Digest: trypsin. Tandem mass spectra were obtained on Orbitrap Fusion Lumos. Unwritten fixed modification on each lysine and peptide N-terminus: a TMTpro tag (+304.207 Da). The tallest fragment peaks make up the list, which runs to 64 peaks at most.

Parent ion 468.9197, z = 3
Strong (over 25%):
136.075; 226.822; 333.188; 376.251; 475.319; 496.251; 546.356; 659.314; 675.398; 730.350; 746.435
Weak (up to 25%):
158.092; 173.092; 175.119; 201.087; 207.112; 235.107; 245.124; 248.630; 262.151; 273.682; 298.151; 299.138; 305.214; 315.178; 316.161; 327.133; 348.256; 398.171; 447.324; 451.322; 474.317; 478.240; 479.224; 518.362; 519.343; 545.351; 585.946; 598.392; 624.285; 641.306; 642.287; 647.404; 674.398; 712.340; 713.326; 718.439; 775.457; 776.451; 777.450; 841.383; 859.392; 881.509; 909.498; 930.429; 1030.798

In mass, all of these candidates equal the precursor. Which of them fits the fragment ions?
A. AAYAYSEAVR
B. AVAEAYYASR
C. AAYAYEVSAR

B fits best. b and y ions matched to peaks: 2 for A, 15 for B and 3 for C.

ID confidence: 99%
Explained peaks: 496.25 = y4 | 475.32 = b2 | 546.36 = b3 | 675.40 = b4 | 136.08 = Imm-Y | 376.25 = b1 | 659.31 = y5 | 333.19 = y3 | 730.35 = y6 | 746.44 = b5 | 299.14 = int(YY-CO) | 175.12 = y1 | 348.26 = a1 | 207.11 = int(AY-CO) | 201.09 = int(AE) | 447.32 = a2 | 245.12 = y2-NH3 | 859.39 = y7 | 647.40 = a4 | 262.15 = y2 | 841.38 = y7-H2O | 305.21 = whole tag | 316.16 = y3-NH3 | 235.11 = int(AY) | 173.09 = int(AE-CO) | 479.22 = y4-NH3 | 718.44 = a5 | 327.13 = int(YY) | 158.09 = y1-NH3 | 398.17 = int(AYY) | 518.36 = a3 | 478.24 = y4-H2O | 642.29 = y5-NH3 | 930.43 = y8 | 909.50 = b6 | 315.18 = y3-H2O | 248.63 = y4++ | 881.51 = a6 | 712.34 = y6-H2O | 713.33 = y6-NH3 | 641.31 = y5-H2O